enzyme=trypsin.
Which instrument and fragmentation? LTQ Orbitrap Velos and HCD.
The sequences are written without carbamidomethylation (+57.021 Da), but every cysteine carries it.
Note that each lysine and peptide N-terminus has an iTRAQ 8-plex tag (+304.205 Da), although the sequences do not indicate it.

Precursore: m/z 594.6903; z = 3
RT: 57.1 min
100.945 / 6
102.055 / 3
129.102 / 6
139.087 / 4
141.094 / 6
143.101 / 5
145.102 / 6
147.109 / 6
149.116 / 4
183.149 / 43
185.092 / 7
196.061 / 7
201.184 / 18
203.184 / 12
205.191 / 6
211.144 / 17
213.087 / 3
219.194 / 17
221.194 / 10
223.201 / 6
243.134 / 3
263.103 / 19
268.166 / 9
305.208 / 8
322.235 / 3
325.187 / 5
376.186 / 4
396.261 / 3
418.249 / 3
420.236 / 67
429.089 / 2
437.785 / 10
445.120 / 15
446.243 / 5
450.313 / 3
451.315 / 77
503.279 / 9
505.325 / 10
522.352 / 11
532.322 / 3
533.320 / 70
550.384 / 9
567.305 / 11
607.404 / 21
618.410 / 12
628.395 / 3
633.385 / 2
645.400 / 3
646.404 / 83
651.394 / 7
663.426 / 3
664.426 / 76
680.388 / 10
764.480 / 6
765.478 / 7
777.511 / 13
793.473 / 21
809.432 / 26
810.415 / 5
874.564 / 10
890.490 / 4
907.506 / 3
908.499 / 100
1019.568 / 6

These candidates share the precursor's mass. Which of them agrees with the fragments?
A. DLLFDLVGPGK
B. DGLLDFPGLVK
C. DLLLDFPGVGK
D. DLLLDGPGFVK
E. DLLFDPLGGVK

It's E: DLLFDPLGGVK.

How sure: almost certain
Peak assignments: y1 451.315, y2 550.384, y3 607.404, y4 664.426, y5 777.511, y6 874.564, y6 2+ 437.785, b1 420.236, b2 533.320, b3 646.404, b4 793.473, b5 908.499, b3-H2O 628.395, b5-H2O 890.490, a2 505.325, a3 618.410, a4 765.478, internal-PL-CO 183.149, internal-DP-CO 185.092, internal-PL 211.144, internal-DP 213.087, internal-FD 263.103, internal-PLG 268.166, internal-PLGG 325.187, internal-LFD 376.186, intact tag 305.208